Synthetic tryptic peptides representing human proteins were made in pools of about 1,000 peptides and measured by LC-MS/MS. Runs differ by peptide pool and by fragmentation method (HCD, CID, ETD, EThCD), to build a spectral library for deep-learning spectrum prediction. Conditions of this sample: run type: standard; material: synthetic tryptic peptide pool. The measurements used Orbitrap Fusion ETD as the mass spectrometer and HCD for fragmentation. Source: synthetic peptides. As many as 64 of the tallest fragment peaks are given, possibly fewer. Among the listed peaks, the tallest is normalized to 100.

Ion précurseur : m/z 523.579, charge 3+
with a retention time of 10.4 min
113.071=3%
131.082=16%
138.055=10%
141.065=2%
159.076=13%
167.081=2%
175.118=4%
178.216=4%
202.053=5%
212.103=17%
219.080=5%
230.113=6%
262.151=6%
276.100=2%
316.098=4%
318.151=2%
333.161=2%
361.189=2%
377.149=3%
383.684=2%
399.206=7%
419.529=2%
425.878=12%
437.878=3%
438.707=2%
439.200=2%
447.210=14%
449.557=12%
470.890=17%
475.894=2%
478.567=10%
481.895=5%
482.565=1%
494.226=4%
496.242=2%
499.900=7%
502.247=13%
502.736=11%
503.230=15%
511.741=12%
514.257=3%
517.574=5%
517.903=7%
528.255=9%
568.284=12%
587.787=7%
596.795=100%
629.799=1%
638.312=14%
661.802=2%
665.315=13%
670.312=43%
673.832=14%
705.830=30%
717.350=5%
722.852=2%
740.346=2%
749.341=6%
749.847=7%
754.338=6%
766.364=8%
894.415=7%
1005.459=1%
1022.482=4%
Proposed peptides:
1. ASAM[Oxidation]GLQQTHEHSR (0.99)
Molecular formula: C62H101N23O23S
Monoisotopic mass: 1567.7161 Da
Backbone bonds with an ion: 13 of 13
Observed mass: 1567.715 Da
Order taken from the database: none
What each peak is: 131.082 a2, 141.065 b2-H2O, 159.076 b2, 175.118 y1, 212.103 b3-H2O, 219.080 int. AM[Oxidation], 230.113 b3, 262.151 y2, 276.100 int. AM[Oxidation]G, 318.151 int. M[Oxidation]GL, 333.161 y5(2+), 377.149 b4, 383.684 y6(2+), 399.206 y3, 438.707 y7-H2O(2+), 439.200 y7-NH3(2+), 447.210 y11(3+), 470.890 y12(3+), 499.900 y13(3+), 502.247 p-CH4SO(3+), 502.736 y8-H2O(2+), 503.230 y8-NH3(2+), 511.741 y8(2+), 517.574 p-H2O(3+), 517.903 p-NH3(3+), 528.255 y4, 568.284 y9(2+), 587.787 y10-H2O(2+), 596.795 y10(2+), 638.312 y11-CH4SO(2+), 661.802 y11-NH3(2+), 665.315 y5, 670.312 y11(2+), 673.832 y12-CH4SO(2+), 705.830 y12(2+), 717.350 y13-CH4SO(2+), 740.346 y13-H2O(2+), 749.341 y13(2+), 749.847 y13(2+) isotope, 766.364 y6, 894.415 y7, 1005.459 y8-NH3, 1022.482 y8